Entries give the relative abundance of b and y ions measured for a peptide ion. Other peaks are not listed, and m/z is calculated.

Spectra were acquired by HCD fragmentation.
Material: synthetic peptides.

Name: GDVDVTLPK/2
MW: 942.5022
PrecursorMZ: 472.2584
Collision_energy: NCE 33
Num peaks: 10
147.113 11 y1
173.056 14 b2
244.166 100 y2
272.124 7 b3
357.250 12 y3
387.151 5 b4
458.297 13 y4
557.366 21 y5
672.393 49 y6
771.461 9 y7

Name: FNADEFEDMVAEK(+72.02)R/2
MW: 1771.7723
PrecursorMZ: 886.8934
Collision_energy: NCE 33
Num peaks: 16
175.119 33 y1
262.119 79 b2
333.156 14 b3
375.235 60 y2
448.183 14 b4
504.278 22 y3
575.315 70 y4
577.225 8 b5
674.383 43 y5
805.424 66 y6
920.451 74 y7
1049.493 90 y8
1196.562 100 y9
1325.604 43 y10
1440.631 49 y11
1511.668 46 y12

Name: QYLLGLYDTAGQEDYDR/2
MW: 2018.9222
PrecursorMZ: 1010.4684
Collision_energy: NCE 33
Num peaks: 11
175.119 100 y1
290.146 8 y2
453.209 37 y3
568.236 15 y4
575.319 6 b5
697.279 12 y5
825.337 7 y6
882.359 49 y7
953.396 33 y8
1054.444 75 y9
1169.471 73 y10

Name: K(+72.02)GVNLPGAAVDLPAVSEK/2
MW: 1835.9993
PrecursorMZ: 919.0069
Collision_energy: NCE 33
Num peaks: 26
147.113 4 y1
258.145 26 b2
276.155 2 y2
357.213 41 b3
363.187 16 y3
462.256 7 y4
471.256 34 b4
533.293 2 y5
584.340 42 b5
627.340 5 y13^2
630.346 68 y6
681.393 2 b6
683.882 1 y14^2
743.430 25 y7
809.452 2 b8
858.457 15 y8
880.489 1 b9
957.525 9 y9
979.557 1 b10
1028.562 11 y10
1099.599 4 y11
1156.621 9 y12
1207.668 1 b12
1253.674 100 y13
1366.758 5 y14
1480.801 5 y15

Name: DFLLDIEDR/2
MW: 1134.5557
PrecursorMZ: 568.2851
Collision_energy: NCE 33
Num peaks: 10
175.119 33 y1
263.103 96 b2
290.146 21 y2
376.187 23 b3
419.188 12 y3
489.271 2 b4
532.273 46 y4
647.299 100 y5
760.384 97 y6
873.468 67 y7

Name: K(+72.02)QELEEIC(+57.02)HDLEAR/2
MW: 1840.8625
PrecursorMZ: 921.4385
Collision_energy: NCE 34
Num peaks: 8
175.119 100 y1
246.156 19 y2
329.182 34 b2
458.225 21 b3
488.283 23 y4
603.310 13 y5
740.369 17 y6
1667.758 14 b13

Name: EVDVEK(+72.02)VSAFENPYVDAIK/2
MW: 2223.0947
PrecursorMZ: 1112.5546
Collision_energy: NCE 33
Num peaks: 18
147.113 22 y1
229.118 29 b2
331.234 15 y3
344.145 64 b3
443.214 22 b4
446.261 48 y4
545.329 20 y5
572.256 19 b5
772.372 27 b6
805.445 92 y7
919.488 28 y8
1048.531 29 y9
1195.599 36 y10
1266.636 30 y11
1353.668 100 y12
1452.737 44 y13
1652.853 22 y14
1781.896 11 y15

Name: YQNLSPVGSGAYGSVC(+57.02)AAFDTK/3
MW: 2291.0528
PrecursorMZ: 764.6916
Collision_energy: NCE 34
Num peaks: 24
147.113 60 y1
248.160 61 y2
292.129 54 b2
363.187 28 y3
406.172 29 b3
406.684 13 y7^2
510.256 43 y4
519.256 18 b4
581.293 40 y5
606.288 34 b5
645.295 7 y12^2
652.330 45 y6
703.341 8 b6
802.409 16 b7
812.361 93 y7
887.409 8 y18^2
911.429 35 y8
998.461 37 y9
1003.484 16 b10
1055.483 100 y10
1074.521 25 b11
1218.546 39 y11
1346.604 12 y13
1490.658 10 y15